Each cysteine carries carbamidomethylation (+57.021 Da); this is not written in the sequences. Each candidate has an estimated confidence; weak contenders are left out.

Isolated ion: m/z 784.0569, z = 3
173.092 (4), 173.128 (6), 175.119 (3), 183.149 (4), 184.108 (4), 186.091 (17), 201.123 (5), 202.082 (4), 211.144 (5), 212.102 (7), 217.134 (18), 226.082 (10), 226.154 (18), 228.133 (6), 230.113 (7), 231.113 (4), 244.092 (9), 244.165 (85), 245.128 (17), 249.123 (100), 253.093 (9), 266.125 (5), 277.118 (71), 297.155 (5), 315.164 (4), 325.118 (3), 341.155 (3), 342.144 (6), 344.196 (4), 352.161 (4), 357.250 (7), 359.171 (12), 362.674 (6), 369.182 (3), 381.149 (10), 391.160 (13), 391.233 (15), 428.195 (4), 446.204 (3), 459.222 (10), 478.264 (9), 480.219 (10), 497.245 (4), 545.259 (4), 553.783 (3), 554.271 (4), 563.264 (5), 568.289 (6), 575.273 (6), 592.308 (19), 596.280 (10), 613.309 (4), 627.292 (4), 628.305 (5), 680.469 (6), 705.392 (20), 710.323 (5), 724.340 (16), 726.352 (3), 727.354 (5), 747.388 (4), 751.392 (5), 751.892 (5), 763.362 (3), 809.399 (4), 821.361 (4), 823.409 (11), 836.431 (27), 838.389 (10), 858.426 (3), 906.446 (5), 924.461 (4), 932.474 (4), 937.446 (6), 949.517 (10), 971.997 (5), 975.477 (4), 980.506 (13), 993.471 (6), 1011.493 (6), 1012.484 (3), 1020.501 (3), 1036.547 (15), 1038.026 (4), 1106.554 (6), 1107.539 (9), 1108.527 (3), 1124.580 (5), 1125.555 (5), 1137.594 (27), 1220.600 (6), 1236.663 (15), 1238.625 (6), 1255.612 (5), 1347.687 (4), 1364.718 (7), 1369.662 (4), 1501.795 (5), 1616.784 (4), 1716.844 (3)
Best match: FENPFVDHQVTSIMLNSFPK
Match probability: 99%
Competing matches: -
Mods: none | Chemical formula: C108H160N26O31S | Precursor mass error: +1.1 ppm | Cleavages seen: 14 of 19 | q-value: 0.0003 | Order taken from the database: F1-E2, P4-D7, P19-K20
Peak identities: 173.128 [internal VT-CO] | 184.108 [internal NP-CO] | 201.123 [internal VT] | 202.082 [internal NS] | 212.102 [internal NP] | 217.134 [internal PF-CO] | 226.082 [internal EN-H2O] | 226.154 [y2-H2O] | 228.133 [internal QV] | 244.092 [internal EN] | 244.165 [y2] | 245.128 [internal PF] | 249.123 [a2] | 253.093 [internal DH] | 266.125 [internal HQ] | 277.118 [b2] | 297.155 [internal LNS-H2O] | 315.164 [internal LNS] | 344.196 [y6-H2O(2+)] | 352.161 [internal VDH] | 359.171 [internal NPF] | 381.149 [internal DHQ] | 391.160 [b3] | 391.233 [y3] | 446.204 [internal MLNS] | 459.222 [internal PFVD] | 478.264 [y4] | 480.219 [internal VDHQ] | 592.308 [y5] | 596.280 [internal PFVDH] | 705.392 [y6] | 724.340 [internal PFVDHQ] | 751.392 [y13(2+)] | 751.892 [y13(2+) 13C] | 836.431 [y7] | 949.517 [y8] | 980.506 [y17(2+)] | 1036.547 [y9] | 1137.594 [y10] | 1236.663 [y11] | 1347.687 [y12-NH3] | 1364.718 [y12]

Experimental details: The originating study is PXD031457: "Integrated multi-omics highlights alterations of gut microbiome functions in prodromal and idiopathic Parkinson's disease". Recorded for this sample: organism: human gut metagenome; material: feces. The digesting enzyme was trypsin. The instrument used was Q Exactive HF.